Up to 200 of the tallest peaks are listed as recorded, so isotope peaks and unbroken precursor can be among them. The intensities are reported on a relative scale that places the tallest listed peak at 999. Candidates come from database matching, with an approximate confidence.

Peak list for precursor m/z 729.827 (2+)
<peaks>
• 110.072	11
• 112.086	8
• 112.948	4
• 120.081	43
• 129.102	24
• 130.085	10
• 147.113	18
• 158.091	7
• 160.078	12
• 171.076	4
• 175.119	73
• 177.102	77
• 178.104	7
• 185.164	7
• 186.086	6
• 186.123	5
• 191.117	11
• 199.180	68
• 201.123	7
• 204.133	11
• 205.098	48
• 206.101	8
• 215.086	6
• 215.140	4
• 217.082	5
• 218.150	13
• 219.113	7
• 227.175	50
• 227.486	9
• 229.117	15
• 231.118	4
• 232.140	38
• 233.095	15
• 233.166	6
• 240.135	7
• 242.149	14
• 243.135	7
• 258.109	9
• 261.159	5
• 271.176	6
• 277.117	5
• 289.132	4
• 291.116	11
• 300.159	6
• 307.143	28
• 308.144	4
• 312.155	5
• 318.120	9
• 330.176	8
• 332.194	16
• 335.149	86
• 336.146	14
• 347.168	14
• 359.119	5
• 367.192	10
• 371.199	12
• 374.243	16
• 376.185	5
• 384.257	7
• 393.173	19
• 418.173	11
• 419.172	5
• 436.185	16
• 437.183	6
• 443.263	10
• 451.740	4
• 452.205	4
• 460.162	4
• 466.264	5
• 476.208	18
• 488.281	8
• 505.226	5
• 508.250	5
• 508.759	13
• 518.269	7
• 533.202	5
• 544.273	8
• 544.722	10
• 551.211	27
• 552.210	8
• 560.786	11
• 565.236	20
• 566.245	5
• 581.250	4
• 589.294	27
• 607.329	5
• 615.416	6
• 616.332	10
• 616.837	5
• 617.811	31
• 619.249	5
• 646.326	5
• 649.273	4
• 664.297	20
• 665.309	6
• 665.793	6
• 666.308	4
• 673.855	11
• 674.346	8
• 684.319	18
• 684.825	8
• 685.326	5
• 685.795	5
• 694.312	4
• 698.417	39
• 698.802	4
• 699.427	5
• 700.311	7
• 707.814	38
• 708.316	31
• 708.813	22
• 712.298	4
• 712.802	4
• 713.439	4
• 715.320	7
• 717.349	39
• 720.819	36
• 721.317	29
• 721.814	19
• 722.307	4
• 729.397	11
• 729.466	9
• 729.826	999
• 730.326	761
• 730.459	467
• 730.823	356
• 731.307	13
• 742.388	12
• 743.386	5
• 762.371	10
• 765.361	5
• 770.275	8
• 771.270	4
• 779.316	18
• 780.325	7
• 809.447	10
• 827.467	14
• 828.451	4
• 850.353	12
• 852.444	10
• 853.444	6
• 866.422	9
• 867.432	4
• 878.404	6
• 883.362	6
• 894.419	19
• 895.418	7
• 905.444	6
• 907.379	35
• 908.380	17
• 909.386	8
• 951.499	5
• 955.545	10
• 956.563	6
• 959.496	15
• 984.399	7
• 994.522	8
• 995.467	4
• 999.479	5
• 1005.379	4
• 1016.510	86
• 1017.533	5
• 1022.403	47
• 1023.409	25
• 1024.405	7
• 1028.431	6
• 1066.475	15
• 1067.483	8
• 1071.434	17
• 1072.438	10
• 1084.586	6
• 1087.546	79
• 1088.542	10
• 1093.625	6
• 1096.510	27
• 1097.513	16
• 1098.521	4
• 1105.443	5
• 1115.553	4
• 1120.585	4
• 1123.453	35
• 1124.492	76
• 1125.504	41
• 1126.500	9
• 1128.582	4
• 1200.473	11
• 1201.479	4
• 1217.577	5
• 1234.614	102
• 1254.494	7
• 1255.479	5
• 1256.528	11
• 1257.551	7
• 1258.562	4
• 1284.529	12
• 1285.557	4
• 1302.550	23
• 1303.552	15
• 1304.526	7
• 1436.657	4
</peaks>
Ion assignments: 112.086 imm(R-NH3); 158.091 y1-NH3; 175.119 y1; 242.149 b3; 318.120 y2-NH3; 335.149 y2; 393.173 b4; 565.236 y4; 566.245 y4 13C; 581.250 b6; 665.793 y11++; 685.795 y12-NH3++; 694.312 y12++; 720.819 prec-H2O++; 721.317 prec-H2O++ 13C; 721.814 prec-H2O++ 13C2; 729.826 prec++; 730.326 prec++ 13C; 730.823 prec++ 13C2; 765.361 b8; 866.422 a9; 867.432 a9 13C; 878.404 y7; 894.419 b9; 895.418 b9 13C; 995.467 b10; 1066.475 y9; 1067.483 y9 13C; 1096.510 a11; 1097.513 a11 13C; 1098.521 a11 13C2; 1124.492 b11; 1125.504 b11 13C; 1126.500 b11 13C2; 1200.473 y10-NH3; 1201.479 y10-NH3 13C; 1284.529 b12
Suggested sequence: AGLESTLAETEC(+57.02)R + a sodium ion in place of a proton (+21.982 Da) (site open)
Reliability: 90%

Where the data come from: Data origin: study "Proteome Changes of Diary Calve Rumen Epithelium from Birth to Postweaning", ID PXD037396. The sample analysed here came from Bos taurus. The sample: strain: Holstein; material: rumen epithelium. Protein digestion was performed with trypsin. Fragment spectra were generated by HCD and measured on Q Exactive HF.